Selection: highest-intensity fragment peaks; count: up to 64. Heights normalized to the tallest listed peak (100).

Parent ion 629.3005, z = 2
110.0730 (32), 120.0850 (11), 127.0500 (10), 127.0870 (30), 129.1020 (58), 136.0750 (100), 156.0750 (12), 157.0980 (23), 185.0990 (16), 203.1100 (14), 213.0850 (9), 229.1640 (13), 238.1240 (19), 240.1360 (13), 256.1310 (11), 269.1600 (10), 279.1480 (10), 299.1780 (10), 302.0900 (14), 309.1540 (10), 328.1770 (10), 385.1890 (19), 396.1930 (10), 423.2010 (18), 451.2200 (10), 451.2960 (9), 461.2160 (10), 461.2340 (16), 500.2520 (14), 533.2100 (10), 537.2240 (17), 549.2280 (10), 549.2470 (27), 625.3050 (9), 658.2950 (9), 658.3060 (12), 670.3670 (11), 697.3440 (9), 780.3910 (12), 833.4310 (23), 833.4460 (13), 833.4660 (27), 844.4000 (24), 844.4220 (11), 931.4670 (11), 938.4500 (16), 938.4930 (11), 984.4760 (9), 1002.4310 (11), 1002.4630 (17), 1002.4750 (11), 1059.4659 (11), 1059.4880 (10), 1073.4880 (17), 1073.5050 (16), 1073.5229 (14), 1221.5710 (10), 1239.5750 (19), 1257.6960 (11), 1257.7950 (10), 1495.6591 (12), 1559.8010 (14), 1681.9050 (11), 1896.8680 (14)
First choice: SPAGTSVQNM[+15.9949]LH
How sure: 99%
Molecular formula: C51H84N16O19S; Mass error: +3.6 ppm; Cleavages seen: 6 of 11; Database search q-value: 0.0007; Observed mass: 1256.586 Da
Peaks accounted for:
ion	m/z
immonium H	110.07
y1	156.08
a2	157.10
b3-H2O	238.12
b3	256.13
y2	269.16
b5-H2O	396.19
y5	658.30
y7-CH4SO	780.39
y7	844.40
y9-H2O	984.48
y9	1002.46
y10	1073.51

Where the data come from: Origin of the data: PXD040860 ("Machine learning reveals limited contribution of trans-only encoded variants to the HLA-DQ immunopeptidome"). Origin (species): Homo sapiens. Sample details: run type: fraction series; strain: IHW09031; material: HLA-homozygous B lymphoblastoid cells; medium: RPMI with 15% fetal bovine serum and sodium pyruvate; extract: HLA-DQ-bound peptides (SPVL3 antibody affinity eluate); fraction: RP-HPLC fraction 19. Digestion: none; peptides measured without protease treatment. The peptides were measured on TripleTOF 5600.